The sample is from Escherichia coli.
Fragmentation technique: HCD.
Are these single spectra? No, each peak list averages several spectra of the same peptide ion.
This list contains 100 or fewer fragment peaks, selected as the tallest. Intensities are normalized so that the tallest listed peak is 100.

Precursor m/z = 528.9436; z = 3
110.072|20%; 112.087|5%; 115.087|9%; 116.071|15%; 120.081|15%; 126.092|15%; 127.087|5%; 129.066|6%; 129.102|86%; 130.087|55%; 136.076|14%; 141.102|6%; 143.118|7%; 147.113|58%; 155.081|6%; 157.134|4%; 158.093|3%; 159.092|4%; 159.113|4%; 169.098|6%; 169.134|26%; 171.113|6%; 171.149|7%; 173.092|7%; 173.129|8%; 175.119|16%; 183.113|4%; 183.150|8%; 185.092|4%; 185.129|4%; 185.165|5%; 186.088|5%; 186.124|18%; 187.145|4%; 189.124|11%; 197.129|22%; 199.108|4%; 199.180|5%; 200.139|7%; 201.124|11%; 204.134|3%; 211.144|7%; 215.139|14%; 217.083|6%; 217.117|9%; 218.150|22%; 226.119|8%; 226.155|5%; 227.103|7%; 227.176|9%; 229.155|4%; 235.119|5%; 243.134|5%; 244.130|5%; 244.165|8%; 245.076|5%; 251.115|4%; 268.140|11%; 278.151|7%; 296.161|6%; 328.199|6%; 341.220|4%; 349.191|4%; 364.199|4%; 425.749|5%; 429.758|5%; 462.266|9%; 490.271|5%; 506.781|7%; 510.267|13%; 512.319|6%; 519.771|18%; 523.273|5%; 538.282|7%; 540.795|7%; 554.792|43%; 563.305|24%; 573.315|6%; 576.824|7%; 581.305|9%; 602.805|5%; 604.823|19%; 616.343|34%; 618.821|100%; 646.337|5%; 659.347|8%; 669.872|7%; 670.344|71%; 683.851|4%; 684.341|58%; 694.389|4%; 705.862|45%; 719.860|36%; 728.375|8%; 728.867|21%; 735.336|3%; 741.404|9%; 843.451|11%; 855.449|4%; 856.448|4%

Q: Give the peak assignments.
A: y1 +K (147.113), y2 +A (218.150), y3 +M (349.191), y6 +EEQ (735.336), y9^2 +ALR (538.282), y10^2 +E (602.805), y11^2 +L (659.347), b2 +E(-18.01)R (268.140), b4 +LE (510.267), b5 +A (581.305), b6 +L (694.389), b7^2 +R (425.749), b8^2 +E (490.271), b9^2 +E (554.792), b10^2 +Q (618.821), b11^2 +M (684.341), b12^2 +A (719.860), y1-18 (129.102), y1-17 (130.087), y2-18 (200.139), y2-17 (201.124), b2-17 (251.115), b3-17 (364.199), parent-17^3 (523.273), imm(R-17) (112.087)

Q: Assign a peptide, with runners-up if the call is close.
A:
#1 E(-18.01)RLEALREEQMAK	confident, 99%

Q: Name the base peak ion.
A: The signal at m/z 618.821 is annotated b10^2: the first 10 residues (ERLEALREEQ), charge 2+.

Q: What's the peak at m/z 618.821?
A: The ion observed at m/z 618.821 is b10^2. It represents the first 10 residues (ERLEALREEQ), charge 2+.

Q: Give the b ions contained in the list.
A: b2, b4, b5, b6, b7, b8, b9, b10, b11 and b12.